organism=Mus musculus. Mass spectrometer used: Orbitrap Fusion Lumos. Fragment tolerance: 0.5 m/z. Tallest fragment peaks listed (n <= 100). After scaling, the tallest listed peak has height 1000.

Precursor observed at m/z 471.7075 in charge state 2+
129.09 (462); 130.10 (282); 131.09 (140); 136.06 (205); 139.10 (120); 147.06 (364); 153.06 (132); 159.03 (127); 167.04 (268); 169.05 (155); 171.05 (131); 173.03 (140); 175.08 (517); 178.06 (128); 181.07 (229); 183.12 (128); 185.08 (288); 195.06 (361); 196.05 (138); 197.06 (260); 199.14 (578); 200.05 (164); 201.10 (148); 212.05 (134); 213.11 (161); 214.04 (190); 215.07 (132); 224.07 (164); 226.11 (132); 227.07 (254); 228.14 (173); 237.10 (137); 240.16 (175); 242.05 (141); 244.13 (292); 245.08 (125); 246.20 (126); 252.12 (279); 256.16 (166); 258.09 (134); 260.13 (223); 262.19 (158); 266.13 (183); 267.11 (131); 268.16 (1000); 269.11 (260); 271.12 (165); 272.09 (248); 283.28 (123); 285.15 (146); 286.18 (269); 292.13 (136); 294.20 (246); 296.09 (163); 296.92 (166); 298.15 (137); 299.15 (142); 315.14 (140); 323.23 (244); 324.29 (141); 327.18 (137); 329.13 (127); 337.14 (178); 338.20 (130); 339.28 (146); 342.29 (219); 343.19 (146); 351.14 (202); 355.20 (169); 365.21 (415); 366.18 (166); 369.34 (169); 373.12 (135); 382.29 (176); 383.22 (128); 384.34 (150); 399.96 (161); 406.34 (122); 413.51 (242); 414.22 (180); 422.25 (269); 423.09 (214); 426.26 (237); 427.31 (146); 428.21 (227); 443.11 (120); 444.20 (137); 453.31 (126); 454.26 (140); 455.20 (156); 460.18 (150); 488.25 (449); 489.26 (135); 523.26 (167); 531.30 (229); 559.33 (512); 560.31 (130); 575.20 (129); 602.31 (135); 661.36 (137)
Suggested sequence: HGPPVAST[Phospho]P
Probability correct: 0.60
Lower-ranked matches: HGPPVAS[Phospho]TP [0.35]
Same sequence; the site is what is uncertain.
Organism: Mus musculus | Precursor neutral mass: 941.400 Da
Ion assignments, assuming the first: 455.20 -> y4, 195.06 -> b2 +HG, 292.13 -> b3 +P, 488.25 -> b5 +PV, 559.33 -> b6 +A, 199.14 -> y2-H3PO4, 286.18 -> y3-H3PO4, 365.21 -> b8-H3PO4++, 167.04 -> a2, 489.26 -> b5 isotope, 560.31 -> b6 isotope